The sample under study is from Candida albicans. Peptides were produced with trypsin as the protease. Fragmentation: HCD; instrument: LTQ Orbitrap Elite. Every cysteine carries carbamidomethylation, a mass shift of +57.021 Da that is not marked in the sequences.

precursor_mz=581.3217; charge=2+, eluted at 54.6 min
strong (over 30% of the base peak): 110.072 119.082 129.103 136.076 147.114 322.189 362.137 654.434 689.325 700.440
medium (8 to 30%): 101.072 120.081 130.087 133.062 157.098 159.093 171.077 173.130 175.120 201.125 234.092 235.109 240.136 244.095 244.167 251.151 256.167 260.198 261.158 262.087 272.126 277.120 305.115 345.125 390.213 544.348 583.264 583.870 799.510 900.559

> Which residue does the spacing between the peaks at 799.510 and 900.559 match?
That is a gap of 101.049, so it matches threonine (T) (residue mass 101.048).

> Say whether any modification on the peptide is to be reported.
No, none.

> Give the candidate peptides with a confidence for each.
{"TCTVGVGQVIK": "99%"}

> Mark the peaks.
147.114: y1
260.198: y2
544.348: y5
700.440: y7
799.510: y8
900.559: y9
262.087: b2
129.103: y1-18
130.087: y1-17
345.125: b3-18
234.092: a2
101.072: imm Q

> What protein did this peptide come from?
FK506-binding protein 1 (RBP1, P28870), residues 51 to 61.

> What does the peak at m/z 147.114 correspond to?
You are looking at y1 at m/z 147.114, which corresponds to the last residue (K), charge 1+.

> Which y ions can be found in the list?
y1, y2, y5, y7, y8 and y9.